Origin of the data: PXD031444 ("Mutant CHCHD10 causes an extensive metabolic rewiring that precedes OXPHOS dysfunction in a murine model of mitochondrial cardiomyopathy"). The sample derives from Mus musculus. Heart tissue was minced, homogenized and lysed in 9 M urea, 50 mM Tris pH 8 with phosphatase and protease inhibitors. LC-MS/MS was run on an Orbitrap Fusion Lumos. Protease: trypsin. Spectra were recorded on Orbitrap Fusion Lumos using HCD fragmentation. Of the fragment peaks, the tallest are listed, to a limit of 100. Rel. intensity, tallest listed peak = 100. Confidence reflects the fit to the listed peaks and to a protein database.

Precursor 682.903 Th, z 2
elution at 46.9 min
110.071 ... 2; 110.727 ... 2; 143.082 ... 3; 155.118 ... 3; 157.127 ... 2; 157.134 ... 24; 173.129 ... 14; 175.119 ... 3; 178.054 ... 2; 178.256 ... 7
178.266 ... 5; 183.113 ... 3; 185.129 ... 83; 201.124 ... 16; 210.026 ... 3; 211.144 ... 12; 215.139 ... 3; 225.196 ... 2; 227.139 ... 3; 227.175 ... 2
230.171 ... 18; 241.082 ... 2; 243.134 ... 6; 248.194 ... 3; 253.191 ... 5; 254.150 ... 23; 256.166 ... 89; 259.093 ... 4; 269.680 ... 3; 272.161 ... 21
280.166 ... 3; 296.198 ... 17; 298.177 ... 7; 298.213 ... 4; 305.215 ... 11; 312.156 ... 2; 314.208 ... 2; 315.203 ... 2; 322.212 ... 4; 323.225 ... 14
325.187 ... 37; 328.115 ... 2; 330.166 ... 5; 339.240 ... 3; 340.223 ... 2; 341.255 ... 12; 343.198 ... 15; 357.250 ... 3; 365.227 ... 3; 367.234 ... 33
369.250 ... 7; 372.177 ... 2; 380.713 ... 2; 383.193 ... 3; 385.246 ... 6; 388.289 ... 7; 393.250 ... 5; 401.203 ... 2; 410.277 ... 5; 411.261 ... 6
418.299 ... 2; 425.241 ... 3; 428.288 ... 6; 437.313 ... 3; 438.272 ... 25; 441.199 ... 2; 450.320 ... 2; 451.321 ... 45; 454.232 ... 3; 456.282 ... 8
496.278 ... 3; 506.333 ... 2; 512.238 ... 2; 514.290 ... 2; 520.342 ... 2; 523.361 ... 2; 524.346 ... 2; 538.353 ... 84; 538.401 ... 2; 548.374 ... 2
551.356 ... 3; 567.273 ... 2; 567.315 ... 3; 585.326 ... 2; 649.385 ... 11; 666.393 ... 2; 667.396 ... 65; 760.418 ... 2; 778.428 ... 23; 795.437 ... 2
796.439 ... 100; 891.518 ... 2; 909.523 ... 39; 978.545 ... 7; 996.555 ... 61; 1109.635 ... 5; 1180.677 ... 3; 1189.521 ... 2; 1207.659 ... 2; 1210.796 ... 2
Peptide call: LAALSIEESK[+304.2071]
Confidence: very strong, 99%
Modified residues: a TMTpro tag on K10 | Bond coverage: 8 of 9 | Taxon: Mus musculus | Precursor neutral mass: 1363.791 Da | Order not fixed by the main ion series: L1-A2
Ion assignments:
- 143.082: AA internal
- 157.134: a2+
- 173.129: LS-CO internal
- 183.113: LS-H2O internal
- 185.129: b2+
- 201.124: LS internal
- 215.139: IE-CO internal
- 241.082: EE-H2O internal
- 243.134: IE internal
- 254.150: ALS-H2O internal
- 256.166: b3+
- 259.093: EE internal
- 272.161: ALS internal
- 296.198: LSI-H2O internal
- 305.215: intact tag
- 312.156: SIE-H2O internal
- 314.208: LSI internal
- 330.166: SIE internal
- 341.255: a4+
- 343.198: AALS internal
- 369.250: b4+
- 372.177: IEE internal
- 385.246: ALSI internal
- 428.288: a5+
- 438.272: b5-H2O+
- 451.321: y1+
- 456.282: b5+
- 520.342: y2-H2O+
- 538.353: y2+
- 551.356: b6-H2O+
- 649.385: y3-H2O+
- 667.396: y3+
- 778.428: y4-H2O+
- 796.439: y4+
- 891.518: y5-H2O+
- 909.523: y5+
- 978.545: y6-H2O+
- 996.555: y6+
- 1109.635: y7+
- 1180.677: y8+